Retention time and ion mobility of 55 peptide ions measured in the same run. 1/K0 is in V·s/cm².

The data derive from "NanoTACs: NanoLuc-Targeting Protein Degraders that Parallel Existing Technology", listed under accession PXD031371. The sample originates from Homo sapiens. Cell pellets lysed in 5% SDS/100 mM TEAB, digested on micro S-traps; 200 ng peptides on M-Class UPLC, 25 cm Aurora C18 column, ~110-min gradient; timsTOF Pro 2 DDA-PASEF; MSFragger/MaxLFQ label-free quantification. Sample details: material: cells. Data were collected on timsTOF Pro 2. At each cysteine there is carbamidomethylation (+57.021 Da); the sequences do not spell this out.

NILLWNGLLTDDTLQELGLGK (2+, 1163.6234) RT 115.8 min; 1/K0 = 1.270
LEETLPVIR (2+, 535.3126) RT 70.2 min; 1/K0 = 0.836
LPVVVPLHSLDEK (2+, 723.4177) RT 78.0 min; 1/K0 = 0.978
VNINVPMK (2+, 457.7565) RT 55.5 min; 1/K0 = 0.781
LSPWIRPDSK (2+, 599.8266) RT 52.1 min; 1/K0 = 0.889
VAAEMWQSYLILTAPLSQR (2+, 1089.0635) RT 110.5 min; 1/K0 = 1.190
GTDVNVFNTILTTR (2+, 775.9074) RT 95.6 min; 1/K0 = 1.029
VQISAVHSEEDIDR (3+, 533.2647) RT 49.9 min; 1/K0 = 0.766
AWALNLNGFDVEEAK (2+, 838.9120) RT 99.0 min; 1/K0 = 1.061
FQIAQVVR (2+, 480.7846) RT 64.3 min; 1/K0 = 0.811
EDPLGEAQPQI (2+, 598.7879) RT 45.7 min; 1/K0 = 0.872
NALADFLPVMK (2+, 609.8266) RT 98.6 min; 1/K0 = 0.900
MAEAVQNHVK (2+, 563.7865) RT 13.5 min; 1/K0 = 0.877
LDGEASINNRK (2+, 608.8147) RT 13.8 min; 1/K0 = 0.906
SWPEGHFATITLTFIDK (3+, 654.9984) RT 101.0 min; 1/K0 = 0.843
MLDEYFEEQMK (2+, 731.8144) RT 83.6 min; 1/K0 = 0.958
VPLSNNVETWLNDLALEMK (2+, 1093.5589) RT 115.2 min; 1/K0 = 1.229
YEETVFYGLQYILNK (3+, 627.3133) RT 108.6 min; 1/K0 = 0.868
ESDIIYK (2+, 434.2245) RT 45.6 min; 1/K0 = 0.784
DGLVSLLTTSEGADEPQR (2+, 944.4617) RT 94.0 min; 1/K0 = 1.076
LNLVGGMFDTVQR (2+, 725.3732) RT 92.5 min; 1/K0 = 0.990
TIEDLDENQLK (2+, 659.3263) RT 59.5 min; 1/K0 = 0.952
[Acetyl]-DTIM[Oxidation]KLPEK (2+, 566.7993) RT 59.4 min; 1/K0 = 0.875
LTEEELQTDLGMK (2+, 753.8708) RT 84.4 min; 1/K0 = 0.985
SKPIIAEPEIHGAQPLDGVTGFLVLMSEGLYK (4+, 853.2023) RT 113.8 min; 1/K0 = 1.070
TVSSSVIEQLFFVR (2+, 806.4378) RT 107.7 min; 1/K0 = 1.030
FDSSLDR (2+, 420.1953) RT 39.0 min; 1/K0 = 0.746
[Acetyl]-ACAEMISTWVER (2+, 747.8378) RT 83.9 min; 1/K0 = 0.983
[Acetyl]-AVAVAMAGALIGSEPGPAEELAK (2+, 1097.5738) RT 117.6 min; 1/K0 = 1.325
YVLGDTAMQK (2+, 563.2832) RT 52.2 min; 1/K0 = 0.870
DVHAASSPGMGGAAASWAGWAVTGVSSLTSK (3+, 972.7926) RT 107.2 min; 1/K0 = 1.027
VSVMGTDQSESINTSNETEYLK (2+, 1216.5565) RT 78.8 min; 1/K0 = 1.263
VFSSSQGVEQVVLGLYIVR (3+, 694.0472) RT 108.3 min; 1/K0 = 0.941
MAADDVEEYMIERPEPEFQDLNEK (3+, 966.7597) RT 94.2 min; 1/K0 = 0.985
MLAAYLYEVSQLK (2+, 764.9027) RT 99.8 min; 1/K0 = 1.073
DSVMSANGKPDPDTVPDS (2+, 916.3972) RT 58.1 min; 1/K0 = 1.080
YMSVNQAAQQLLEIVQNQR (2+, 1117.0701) RT 110.8 min; 1/K0 = 1.199
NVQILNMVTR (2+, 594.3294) RT 78.1 min; 1/K0 = 0.872
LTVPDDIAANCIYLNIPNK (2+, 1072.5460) RT 98.2 min; 1/K0 = 1.183
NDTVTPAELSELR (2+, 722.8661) RT 74.1 min; 1/K0 = 0.968
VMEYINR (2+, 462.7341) RT 44.9 min; 1/K0 = 0.787
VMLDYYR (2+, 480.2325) RT 59.7 min; 1/K0 = 0.829
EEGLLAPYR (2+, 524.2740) RT 60.3 min; 1/K0 = 0.813
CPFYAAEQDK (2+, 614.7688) RT 45.8 min; 1/K0 = 0.885
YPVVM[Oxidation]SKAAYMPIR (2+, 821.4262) RT 80.2 min; 1/K0 = 1.030
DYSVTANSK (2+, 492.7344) RT 34.1 min; 1/K0 = 0.811
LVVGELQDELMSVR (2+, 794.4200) RT 97.5 min; 1/K0 = 1.031
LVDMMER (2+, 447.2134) RT 50.1 min; 1/K0 = 0.770
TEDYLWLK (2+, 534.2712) RT 78.8 min; 1/K0 = 0.852
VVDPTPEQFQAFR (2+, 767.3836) RT 77.9 min; 1/K0 = 0.985
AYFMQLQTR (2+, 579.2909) RT 68.2 min; 1/K0 = 0.891
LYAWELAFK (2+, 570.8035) RT 96.0 min; 1/K0 = 0.858
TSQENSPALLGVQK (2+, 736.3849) RT 53.1 min; 1/K0 = 0.956
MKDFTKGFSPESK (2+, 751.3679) RT 55.2 min; 1/K0 = 0.971
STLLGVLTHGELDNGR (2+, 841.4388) RT 88.9 min; 1/K0 = 1.123